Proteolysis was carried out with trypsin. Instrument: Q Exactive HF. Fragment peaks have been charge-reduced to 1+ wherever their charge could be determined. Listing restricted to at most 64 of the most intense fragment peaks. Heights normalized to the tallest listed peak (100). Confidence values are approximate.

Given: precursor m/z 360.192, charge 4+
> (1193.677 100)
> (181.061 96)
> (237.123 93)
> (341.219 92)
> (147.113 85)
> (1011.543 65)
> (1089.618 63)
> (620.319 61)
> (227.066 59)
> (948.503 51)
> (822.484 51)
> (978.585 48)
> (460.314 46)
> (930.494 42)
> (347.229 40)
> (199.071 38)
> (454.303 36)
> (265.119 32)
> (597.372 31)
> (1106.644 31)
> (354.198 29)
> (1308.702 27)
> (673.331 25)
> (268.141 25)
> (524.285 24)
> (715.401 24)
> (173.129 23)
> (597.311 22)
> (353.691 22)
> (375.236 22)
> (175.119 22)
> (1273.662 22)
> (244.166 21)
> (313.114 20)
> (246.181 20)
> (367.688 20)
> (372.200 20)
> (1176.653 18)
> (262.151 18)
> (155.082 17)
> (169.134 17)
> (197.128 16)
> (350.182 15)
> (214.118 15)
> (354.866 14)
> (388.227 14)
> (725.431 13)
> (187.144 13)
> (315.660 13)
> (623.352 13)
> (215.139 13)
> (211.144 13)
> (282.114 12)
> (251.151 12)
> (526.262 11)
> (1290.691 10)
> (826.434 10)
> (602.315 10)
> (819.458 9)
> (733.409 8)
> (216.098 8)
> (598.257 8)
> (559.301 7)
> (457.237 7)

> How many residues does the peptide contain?
A total of 13 residues.

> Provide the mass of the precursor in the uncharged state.
1436.739 Da = 4 × (m/z − 1.00728).

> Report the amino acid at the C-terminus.
Lysine, K.

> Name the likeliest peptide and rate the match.
* EDSQRPGAHLTVK, probability 99%

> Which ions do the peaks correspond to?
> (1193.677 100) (y11)
> (181.061 96) (?)
> (237.123 93) (?)
> (341.219 92) (?)
> (147.113 85) (y1)
> (1011.543 65) (?)
> (1089.618 63) (y10-NH3)
> (620.319 61) (?)
> (227.066 59) (b2-H2O)
> (948.503 51) (?)
> (822.484 51) (y8)
> (978.585 48) (y9)
> (460.314 46) (y4)
> (930.494 42) (?)
> (347.229 40) (y3)
> (199.071 38) (?)
> (454.303 36) (?)
> (265.119 32) (?)
> (597.372 31) (y5)
> (1106.644 31) (y10)
> (354.198 29) (?)
> (1308.702 27) (y12)
> (673.331 25) (?)
> (268.141 25) (?)
> (524.285 24) (?)
> (715.401 24) (?)
> (173.129 23) (?)
> (597.311 22) (?)
> (353.691 22) (?)
> (375.236 22) (?)
> (175.119 22) (?)
> (1273.662 22) (?)
> (244.166 21) (?)
> (313.114 20) (?)
> (246.181 20) (y2)
> (367.688 20) (?)
> (372.200 20) (int(SQR))
> (1176.653 18) (y11-NH3)
> (262.151 18) (?)
> (155.082 17) (?)
> (169.134 17) (?)
> (197.128 16) (?)
> (350.182 15) (?)
> (214.118 15) (?)
> (354.866 14) (?)
> (388.227 14) (?)
> (725.431 13) (y7)
> (187.144 13) (?)
> (315.660 13) (?)
> (623.352 13) (?)
> (215.139 13) (?)
> (211.144 13) (?)
> (282.114 12) (?)
> (251.151 12) (?)
> (526.262 11) (?)
> (1290.691 10) (y12-H2O)
> (826.434 10) (?)
> (602.315 10) (?)
> (819.458 9) (?)
> (733.409 8) (?)
> (216.098 8) (?)
> (598.257 8) (b5-H2O)
> (559.301 7) (?)
> (457.237 7) (?)

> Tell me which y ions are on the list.
y1, y2, y3, y4, y5, y7, y8, y9, y10, y11 and y12.

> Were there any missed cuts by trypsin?
No missed cleavages.

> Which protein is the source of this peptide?
Heterogeneous nuclear ribonucleoprotein A1 (Hnrnpa1, P49312), residues 93 to 105.

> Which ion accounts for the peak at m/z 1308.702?
m/z 1308.702, ion y12, the last 12 residues (DSQRPGAHLTVK), charge 1+.